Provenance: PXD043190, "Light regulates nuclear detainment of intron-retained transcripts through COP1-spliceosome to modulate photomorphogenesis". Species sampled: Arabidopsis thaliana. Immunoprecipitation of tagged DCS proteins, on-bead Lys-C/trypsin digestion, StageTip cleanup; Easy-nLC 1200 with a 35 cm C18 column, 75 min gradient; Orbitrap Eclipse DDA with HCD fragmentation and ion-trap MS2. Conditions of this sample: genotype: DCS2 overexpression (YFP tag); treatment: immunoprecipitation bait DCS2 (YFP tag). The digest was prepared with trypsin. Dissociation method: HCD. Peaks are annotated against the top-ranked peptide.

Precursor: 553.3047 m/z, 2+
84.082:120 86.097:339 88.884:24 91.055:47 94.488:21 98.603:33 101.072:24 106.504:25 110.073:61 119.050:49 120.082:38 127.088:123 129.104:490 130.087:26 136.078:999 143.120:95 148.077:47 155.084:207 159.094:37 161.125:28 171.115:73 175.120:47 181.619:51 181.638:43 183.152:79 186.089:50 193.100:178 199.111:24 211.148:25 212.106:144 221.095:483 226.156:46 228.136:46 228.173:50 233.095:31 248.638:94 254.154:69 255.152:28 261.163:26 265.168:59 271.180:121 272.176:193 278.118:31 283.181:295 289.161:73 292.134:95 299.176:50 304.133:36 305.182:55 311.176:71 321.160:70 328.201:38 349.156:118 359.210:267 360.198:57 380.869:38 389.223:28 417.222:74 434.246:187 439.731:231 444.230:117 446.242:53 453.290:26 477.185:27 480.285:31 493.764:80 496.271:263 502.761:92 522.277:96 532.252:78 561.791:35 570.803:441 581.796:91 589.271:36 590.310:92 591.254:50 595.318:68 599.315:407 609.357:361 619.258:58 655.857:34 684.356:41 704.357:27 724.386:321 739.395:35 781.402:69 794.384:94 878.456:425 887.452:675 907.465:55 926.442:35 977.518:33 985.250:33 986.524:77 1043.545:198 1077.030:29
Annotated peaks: 480.285 = y4, 595.318 = y5, 781.402 = y6, 878.456 = y7, 439.731 = y7^2, 977.518 = y8, 228.173 = b2, 129.104 = y1-H2O, 130.087 = y1-NH3, 289.161 = y5-H2O^2, 211.148 = b2-NH3, 619.258 = internal-PWDGY, 84.082 = imm. K-NH3, 86.097 = imm. L/I, 136.078 = imm. Y, 159.094 = imm. W
Top candidate: KVPWDGYLK (0.95)
Modified residues: none
Calculated monoisotopic mass: 1104.5968 Da
Error: -1.7 ppm
Precursor neutral mass: 1104.595 Da
Likely also present: YGAGIGPGVYDIHSPR [z=3] - 175.120 = y1, 221.095 = b2, 272.176 = y2, 292.134 = b3, 349.156 = b4, 359.210 = y3, 496.271 = y4, 609.357 = y5, 724.386 = y6, 887.452 = y7, 986.524 = y8, 1043.545 = y9